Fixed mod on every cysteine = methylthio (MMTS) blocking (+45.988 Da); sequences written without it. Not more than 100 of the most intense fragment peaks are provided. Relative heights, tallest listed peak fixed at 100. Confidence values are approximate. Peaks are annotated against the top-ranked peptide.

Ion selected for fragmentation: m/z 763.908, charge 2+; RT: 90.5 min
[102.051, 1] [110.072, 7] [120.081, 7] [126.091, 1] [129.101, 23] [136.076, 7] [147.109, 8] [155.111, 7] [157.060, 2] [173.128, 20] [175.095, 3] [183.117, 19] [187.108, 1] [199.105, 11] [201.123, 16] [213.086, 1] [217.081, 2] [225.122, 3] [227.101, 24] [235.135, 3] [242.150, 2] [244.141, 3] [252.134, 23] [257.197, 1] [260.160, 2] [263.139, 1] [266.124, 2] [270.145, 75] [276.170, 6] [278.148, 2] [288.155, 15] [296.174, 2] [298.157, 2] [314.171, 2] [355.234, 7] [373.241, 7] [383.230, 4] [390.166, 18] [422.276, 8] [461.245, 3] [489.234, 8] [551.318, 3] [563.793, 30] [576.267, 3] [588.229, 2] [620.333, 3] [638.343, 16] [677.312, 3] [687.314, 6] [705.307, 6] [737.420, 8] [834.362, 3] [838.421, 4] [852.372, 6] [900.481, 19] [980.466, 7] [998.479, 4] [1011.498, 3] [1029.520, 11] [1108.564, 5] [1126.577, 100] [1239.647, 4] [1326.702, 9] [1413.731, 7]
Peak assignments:
422.276: y3
551.318: y4
638.343: y5
737.420: y6
900.481: y7
1029.520: y8
1126.577: y9
563.793: y9^2
1239.647: y10
620.333: y10^2
1326.702: y11
1413.731: y12
201.123: b2
288.155: b3
129.101: y1-18
257.197: y2-18
1108.564: y9-18
270.145: b3-18
383.230: b4-18
173.128: a2
260.160: a3
187.108: internal-VS
217.081: internal-SE
227.101: internal-PE
263.139: internal-YV
276.170: internal-FK
390.166: internal-PEY
489.234: internal-PEYV
576.267: internal-PEYVS
705.307: internal-PEYVSE
120.081: F immonium
136.076: Y immonium
Interpretation: ISSLPEYVSEFKK (prob. 99%)
Modifications: none; Molecular formula: C71H111N15O22; Intensity explained: 75%; Backbone bonds with an ion: 10 of 12; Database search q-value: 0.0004; Precursor neutral mass: 1525.801 Da; Order not fixed by the main ion series: F11-K13

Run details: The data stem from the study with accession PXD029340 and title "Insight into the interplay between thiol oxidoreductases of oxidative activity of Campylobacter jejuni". Sample origin: Campylobacter jejuni subsp. jejuni 81116. Protease for the digest: trypsin. The mass spectrometer was Q Exactive.